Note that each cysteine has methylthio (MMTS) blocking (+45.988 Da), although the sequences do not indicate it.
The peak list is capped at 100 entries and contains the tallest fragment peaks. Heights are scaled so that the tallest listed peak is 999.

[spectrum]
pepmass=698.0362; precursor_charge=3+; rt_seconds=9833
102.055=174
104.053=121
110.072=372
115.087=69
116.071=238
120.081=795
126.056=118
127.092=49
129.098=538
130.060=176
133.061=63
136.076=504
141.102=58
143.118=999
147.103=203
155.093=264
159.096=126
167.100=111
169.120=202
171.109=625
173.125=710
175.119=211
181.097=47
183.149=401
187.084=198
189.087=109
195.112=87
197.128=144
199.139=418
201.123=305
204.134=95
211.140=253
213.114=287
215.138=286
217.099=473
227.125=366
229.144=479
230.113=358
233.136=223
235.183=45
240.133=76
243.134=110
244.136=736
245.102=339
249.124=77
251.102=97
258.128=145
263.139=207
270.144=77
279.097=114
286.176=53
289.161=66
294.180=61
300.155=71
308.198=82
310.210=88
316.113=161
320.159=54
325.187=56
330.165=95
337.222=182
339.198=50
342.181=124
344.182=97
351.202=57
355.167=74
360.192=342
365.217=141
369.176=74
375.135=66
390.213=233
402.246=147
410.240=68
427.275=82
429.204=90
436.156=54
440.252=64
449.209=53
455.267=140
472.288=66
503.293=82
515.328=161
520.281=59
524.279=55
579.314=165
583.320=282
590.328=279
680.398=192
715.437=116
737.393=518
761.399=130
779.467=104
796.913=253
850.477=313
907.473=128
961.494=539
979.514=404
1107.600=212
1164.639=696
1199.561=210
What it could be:
1) AVSEIADEIGKEIFSITNR, near certain
Mods: none
Elemental formula: C91H150N24O32
Calculated monoisotopic mass: 2091.0848 Da
Share of listed intensity explained: 32%
Bond coverage: 13 of 18
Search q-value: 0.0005
Measured neutral mass: 2091.087 Da
Order taken from the database: A1-V2, S3-I5, D7-I9
Annotation:
102.055: immonium E
120.081: immonium F
143.118: a2
175.119: y1
240.133: b3-H2O
289.161: y2
300.155: int(IAD)
316.113: int(ADE)
330.165: int(SEI)
360.192: y6-H2O 2+
369.176: b4-H2O
390.213: y3
503.293: y4
590.328: y5
737.393: y6
761.399: y13 2+
796.913: y14 2+
850.477: y7
961.494: y17 2+
979.514: y8
1107.600: y9
1164.639: y10

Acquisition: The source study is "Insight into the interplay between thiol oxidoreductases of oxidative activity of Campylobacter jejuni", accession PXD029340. The origin of the sample is Campylobacter jejuni subsp. jejuni 81116. Proteolysis: trypsin. Acquisition instrument: Q Exactive.